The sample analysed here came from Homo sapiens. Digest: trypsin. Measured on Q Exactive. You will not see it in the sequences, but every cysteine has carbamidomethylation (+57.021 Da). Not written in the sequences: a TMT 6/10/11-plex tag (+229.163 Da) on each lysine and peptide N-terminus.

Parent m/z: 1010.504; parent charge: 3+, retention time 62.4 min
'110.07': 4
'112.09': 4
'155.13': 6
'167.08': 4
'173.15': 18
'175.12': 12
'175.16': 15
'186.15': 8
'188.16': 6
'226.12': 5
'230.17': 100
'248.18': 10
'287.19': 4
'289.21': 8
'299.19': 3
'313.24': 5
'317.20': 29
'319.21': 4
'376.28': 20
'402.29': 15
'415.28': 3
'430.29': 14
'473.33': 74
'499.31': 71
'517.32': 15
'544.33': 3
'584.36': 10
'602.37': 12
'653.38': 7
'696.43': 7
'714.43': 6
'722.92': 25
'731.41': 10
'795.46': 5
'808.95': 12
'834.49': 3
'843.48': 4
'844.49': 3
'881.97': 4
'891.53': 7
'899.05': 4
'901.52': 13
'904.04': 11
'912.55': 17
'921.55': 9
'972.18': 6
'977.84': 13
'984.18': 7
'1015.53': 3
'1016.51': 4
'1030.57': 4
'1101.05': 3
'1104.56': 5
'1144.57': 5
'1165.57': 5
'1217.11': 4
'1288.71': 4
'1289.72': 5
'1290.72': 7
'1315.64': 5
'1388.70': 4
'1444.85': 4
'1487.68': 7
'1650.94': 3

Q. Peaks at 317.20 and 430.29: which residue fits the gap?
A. The residue mass of leucine or isoleucine (L/I) is 113.08, which matches the gap of 113.09.

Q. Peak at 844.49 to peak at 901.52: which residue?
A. The residue matching the gap of 57.03 is glycine (G), residue mass 57.02.

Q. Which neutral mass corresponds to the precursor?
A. Using (m/z − 1.00728) × 3, the mass is 3028.490 Da.

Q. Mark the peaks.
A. 376.28 y1 +K | 473.33 y2 +P | 602.37 y3 +E | 731.41 y4 +E | 844.49 y5 +L | 901.52 y6 +G | 1030.57 y7 +E | 1444.85 y9 +GK | 722.92 y9++ | 808.95 y11++ +GD | 1104.56 y18++ | 1217.11 y21++ +PGA | 317.20 b1 +S | 430.29 b2 +L | 584.36 y3-H2O | 1016.51 y16-H2O++ | 499.31 b3-H3PO4 | 653.38 b5-H3PO4 | 795.46 b7-H3PO4 | 1315.64 b13-H3PO4 | 1487.68 b15-H3PO4 | 1101.05 b20-H3PO4++ | 1165.57 b21-H3PO4++ | 289.21 a1 | 402.29 a2 | 977.84 precursor-H3PO4+++ | 226.12 int(PGA) | 415.28 int(GK) | 544.33 int(GKE) | 230.17 cleaved tag

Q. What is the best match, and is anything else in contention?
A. SLS[Phospho]PGAASSSSGDGDGKEGLEEPK (probable, 90%)